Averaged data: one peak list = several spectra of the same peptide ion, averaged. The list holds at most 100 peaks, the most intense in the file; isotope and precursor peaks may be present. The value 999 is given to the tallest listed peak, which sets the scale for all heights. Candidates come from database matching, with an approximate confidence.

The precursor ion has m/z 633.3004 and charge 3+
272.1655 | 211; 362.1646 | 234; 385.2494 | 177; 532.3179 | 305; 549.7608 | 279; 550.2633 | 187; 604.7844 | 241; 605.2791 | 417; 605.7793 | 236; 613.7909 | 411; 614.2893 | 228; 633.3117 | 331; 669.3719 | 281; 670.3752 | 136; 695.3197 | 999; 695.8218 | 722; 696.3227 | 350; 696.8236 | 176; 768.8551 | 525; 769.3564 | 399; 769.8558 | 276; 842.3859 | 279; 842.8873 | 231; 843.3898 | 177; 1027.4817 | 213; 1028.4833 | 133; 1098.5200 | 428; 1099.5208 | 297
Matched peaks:
m/z 272.1655: y2
m/z 385.2494: y3
m/z 532.3179: y4
m/z 669.3719: y5
m/z 1027.4817: y8
m/z 1098.5200: y9
m/z 549.7608: y9++
m/z 613.7909: y10++
m/z 695.3197: y11++
m/z 768.8551: y12++
m/z 842.3859: y13++
m/z 362.1646: b3
m/z 604.7844: y10-H2O++
m/z 605.2791: y10-NH3++
m/z 550.2633: y9++ iso1
m/z 605.7793: y10-NH3++ iso1
m/z 614.2893: y10++ iso1
m/z 670.3752: y5 iso1
m/z 695.8218: y11++ iso1
m/z 696.3227: y11++ iso2
m/z 696.8236: y11++ iso3
m/z 769.3564: y12++ iso1
m/z 769.8558: y12++ iso2
m/z 842.8873: y13++ iso1
m/z 843.3898: y13++ iso2
m/z 1028.4833: y8 iso1
m/z 1099.5208: y9 iso1
Rank 1: DVFFYQADDQHFIPR
How sure: high, 99%
Mods: none
Chemical formula: C89H120N22O25
Theoretical neutral mass: 1896.8795 Da
Intensity explained: 96%

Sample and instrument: The material is from Zea mays. Peptides were fragmented with CID.